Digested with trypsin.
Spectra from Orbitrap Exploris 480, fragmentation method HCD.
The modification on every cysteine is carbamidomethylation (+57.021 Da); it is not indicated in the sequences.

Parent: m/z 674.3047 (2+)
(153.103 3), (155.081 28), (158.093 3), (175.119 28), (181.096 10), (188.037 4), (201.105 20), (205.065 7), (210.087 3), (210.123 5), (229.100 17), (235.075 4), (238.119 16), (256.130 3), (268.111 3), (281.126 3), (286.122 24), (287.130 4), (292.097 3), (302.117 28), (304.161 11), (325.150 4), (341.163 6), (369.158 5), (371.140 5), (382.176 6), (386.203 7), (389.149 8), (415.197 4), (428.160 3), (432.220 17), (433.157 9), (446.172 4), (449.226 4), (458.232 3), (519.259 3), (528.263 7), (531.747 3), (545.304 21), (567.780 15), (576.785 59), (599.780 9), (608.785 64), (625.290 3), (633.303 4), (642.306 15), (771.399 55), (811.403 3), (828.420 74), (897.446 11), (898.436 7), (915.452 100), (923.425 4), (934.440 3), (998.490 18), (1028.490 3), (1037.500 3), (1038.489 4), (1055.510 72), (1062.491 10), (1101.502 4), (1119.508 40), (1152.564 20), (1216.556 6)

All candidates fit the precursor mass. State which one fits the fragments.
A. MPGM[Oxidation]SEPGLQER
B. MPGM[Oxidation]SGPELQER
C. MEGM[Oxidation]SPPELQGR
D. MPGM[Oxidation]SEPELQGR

B fits best.

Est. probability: 99%
Fragment annotation:
155.081: int. PG
158.093: y1-NH3
175.119: y1
201.105: a2
205.065: int. GM[Oxidation]
229.100: b2
235.075: int. M[Oxidation]S
268.111: b3-H2O
286.122: b3
292.097: int. GM[Oxidation]S
302.117: int. PGM[Oxidation]
304.161: y2
369.158: b4-CH4SO
386.203: y6 2+
389.149: int. PGM[Oxidation]S
415.197: y3-NH3
432.220: y3
433.157: b4
446.172: int. PGM[Oxidation]SG
449.226: y8-H2O 2+
458.232: y8 2+
531.747: y9 2+
545.304: y4
576.785: y11-CH4SO 2+
599.780: y11-H2O 2+
608.785: y11 2+
642.306: precursor-CH4SO 2+
771.399: y6
828.420: y7
897.446: y8-H2O
915.452: y8
998.490: y9-CH4SO
1055.510: y10-CH4SO
1062.491: y9
1101.502: y10-H2O
1119.508: y10
1152.564: y11-CH4SO
1216.556: y11